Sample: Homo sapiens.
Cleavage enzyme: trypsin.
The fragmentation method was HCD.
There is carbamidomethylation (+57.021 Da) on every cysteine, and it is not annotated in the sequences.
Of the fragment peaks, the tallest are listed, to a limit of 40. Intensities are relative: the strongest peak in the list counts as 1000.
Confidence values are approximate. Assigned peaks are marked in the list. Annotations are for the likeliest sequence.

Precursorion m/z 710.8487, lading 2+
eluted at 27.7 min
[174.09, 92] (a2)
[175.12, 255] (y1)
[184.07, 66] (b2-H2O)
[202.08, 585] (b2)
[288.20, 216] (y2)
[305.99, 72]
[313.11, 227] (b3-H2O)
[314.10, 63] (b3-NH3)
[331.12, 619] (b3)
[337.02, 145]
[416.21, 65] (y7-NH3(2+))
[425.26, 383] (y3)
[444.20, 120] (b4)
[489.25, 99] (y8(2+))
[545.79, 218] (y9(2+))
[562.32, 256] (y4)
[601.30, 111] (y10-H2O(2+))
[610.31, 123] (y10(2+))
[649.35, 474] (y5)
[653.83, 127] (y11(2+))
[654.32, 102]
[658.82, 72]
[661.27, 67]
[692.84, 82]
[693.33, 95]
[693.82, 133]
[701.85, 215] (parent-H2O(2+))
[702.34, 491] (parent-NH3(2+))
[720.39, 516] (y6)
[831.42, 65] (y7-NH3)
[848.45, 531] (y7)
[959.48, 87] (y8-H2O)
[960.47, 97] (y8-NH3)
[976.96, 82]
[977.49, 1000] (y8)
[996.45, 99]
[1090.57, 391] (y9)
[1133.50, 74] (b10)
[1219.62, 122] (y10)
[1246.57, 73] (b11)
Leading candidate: NSQ[+0.9840]IEQASHHLR
Certainty: 99%
Chemical formula: C58H93N21O21; Theoretical neutral mass: 1419.6855 Da; Bonds covered: 11 of 11; Protein: Cell adhesion molecule CEACAM21 (CEACAM21, Q3KPI0); Protein's organism: Homo sapiens; Order taken from the database: none